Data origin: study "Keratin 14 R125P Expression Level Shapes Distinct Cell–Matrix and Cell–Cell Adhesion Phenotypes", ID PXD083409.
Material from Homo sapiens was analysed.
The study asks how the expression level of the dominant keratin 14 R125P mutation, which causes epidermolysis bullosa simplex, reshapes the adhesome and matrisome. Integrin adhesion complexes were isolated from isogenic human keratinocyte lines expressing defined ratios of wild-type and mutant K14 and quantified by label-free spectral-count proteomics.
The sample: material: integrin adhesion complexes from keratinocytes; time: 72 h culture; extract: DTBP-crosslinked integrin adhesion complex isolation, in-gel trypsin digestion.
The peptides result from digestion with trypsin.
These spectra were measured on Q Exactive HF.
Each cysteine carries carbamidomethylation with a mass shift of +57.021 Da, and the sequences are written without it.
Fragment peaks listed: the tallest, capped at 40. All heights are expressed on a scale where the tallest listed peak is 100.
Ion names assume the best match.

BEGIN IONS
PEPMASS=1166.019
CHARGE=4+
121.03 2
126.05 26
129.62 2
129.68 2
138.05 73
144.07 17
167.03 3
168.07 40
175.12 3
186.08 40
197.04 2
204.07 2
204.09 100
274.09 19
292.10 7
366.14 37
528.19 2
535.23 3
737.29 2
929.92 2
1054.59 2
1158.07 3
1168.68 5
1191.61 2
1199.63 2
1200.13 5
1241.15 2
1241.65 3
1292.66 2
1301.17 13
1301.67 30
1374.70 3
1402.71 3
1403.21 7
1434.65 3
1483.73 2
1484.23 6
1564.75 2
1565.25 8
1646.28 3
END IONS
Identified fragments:
y1 +R	175.12
y4 +NMD	535.23
y6 +SD	737.29
b9	1054.59
ox HexNAc fragment	138.05
ox HexNAc fragment	144.07
ox HexNAc-2H2O	168.07
ox HexNAc-H2O	186.08
ox HexNAc	204.09
ox NeuAc-H2O	274.09
ox NeuAc	292.10
ox HexHexNAc	366.14
ox Hex2HexNAc	528.19
Y0^2	1199.63
Y1^2	1301.17
Y2^2	1402.71
Y3^2	1483.73
Y4^2	1564.75
Y0^2 M+1	1200.13
Y1^2 M+1	1301.67
Y2^2 M+1	1403.21
Y3^2 M+1	1484.23
Y4^2 M+1	1565.25
Candidate: KIESINQQLLPLGN(HexNAc5Hex5Fuc1NeuAc1)ISDNMDR 90%
Modifications: an N-glycan of composition HexNAc5Hex5Fuc1NeuAc1 on N14
Chemical formula: C188H314N36O97S
Intensity explained: 86%
Protein match: Laminin subunit alpha-3 (LAMA3, Q16787)
Position in protein: 2352-2372
Species: Homo sapiens
Precursor neutral mass: 4660.047 Da